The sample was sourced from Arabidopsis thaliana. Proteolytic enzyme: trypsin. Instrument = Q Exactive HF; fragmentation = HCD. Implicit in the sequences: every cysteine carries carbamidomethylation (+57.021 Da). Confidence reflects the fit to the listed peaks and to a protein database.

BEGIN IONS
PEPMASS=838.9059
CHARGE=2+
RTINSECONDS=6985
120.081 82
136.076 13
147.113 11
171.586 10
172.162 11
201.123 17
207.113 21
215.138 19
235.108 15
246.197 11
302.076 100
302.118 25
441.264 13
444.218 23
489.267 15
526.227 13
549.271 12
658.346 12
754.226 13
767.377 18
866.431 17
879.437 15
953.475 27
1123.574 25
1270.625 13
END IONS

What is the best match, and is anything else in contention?
FSGDFGLSVFMDNIK [secure]

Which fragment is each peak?
147.11	y1
489.27	y4
767.38	y6
866.43	y7
953.48	y8
1123.57	y10
1270.63	y11
235.11	b2
207.11	a2
201.12	internal LS
120.08	imm. F

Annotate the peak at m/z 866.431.
m/z 866.431 is y7: the last 7 residues (VFMDNIK), charge 1+.